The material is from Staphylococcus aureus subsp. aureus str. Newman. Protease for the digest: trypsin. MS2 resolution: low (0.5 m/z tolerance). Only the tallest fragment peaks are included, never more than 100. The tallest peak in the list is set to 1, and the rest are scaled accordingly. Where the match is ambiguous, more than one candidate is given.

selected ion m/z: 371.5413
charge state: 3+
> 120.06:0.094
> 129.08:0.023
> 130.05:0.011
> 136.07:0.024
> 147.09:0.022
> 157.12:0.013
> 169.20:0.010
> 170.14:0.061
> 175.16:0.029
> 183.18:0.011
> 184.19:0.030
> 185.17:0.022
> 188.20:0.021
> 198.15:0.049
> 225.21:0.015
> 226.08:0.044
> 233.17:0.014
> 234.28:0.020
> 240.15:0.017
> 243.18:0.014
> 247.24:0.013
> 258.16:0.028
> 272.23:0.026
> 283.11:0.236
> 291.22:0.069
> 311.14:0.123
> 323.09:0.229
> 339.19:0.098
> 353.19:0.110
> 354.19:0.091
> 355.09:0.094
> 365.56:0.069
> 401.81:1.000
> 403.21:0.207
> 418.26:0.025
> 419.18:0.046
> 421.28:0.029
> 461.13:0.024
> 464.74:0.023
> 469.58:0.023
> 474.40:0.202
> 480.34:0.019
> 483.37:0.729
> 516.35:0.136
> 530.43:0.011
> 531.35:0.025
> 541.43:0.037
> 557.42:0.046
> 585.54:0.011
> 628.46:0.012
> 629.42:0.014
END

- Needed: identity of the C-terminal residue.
  R = arginine.

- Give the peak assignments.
  y1	175.16
y3	418.26
y4	531.35
y5^2	323.09
y7^2	401.81
y8^2	483.37
b2	311.14
y2-H2O	272.23
y8-H2O^2	474.40
b6-H2O^2	339.19
b7-H2O^2	403.21
imm. F	120.06
imm. Y	136.07

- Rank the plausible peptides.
  FYTGILKDR 0.99

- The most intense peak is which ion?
  The ion y7^2 gives the peak at m/z 401.81; it corresponds to the last 7 residues (TGILKDR), charge 2+.

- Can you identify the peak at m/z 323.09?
  m/z 323.09 is y5^2: the last 5 residues (ILKDR), charge 2+.

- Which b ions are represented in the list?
  b2.

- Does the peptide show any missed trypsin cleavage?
  1, namely after K7.